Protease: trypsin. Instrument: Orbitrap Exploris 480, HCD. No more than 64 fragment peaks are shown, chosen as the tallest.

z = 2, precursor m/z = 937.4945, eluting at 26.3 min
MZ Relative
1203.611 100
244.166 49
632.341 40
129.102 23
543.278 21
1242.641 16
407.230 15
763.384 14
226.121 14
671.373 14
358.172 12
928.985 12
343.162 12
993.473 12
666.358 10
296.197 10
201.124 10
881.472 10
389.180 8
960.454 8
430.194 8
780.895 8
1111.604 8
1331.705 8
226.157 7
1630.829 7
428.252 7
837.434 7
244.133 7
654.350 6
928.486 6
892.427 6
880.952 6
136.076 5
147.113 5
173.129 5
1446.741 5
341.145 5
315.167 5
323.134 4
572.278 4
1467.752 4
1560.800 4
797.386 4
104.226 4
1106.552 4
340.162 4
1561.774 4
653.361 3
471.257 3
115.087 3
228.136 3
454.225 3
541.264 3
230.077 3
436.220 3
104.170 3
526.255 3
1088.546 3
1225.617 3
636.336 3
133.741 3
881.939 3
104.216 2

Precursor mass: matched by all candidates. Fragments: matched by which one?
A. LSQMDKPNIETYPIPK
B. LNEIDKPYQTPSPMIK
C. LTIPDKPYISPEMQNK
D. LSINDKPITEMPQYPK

Best fit: D
The counts of b and y ions that match are 6 for A, 3 for B, 2 for C and 23 for D.

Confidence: firm
Identified fragments: 1203.611 y10 | 244.166 y2 | 632.341 y5 | 129.102 y1-H2O | 543.278 b5 | 1242.641 b11 | 407.230 y3 | 763.384 y6 | 226.121 PQ internal | 671.373 b6 | 358.172 NDK internal | 928.985 precursor-NH3^2+ | 343.162 IND internal | 993.473 y8 | 666.358 y11^2+ | 296.197 b3-H2O | 201.124 b2 | 389.180 PQY internal | 430.194 SIND internal | 780.895 y13^2+ | 1111.604 b10 | 1331.705 y11 | 226.157 y2-H2O | 1630.829 b14 | 428.252 b4 | 837.434 y14^2+ | 654.350 b6-NH3 | 928.486 precursor-H2O^2+ | 892.427 y7 | 880.952 y15^2+ | 136.076 imm Y | 147.113 y1 | 173.129 a2 | 1446.741 y12 | 315.167 SIN internal | 572.278 PITEM internal | 1467.752 b13 | 1106.552 y9 | 653.361 b6-H2O | 471.257 INDK internal | 228.136 IN internal | 230.077 ND internal | 526.255 b5-NH3 | 1088.546 y9-H2O | 1225.617 b11-NH3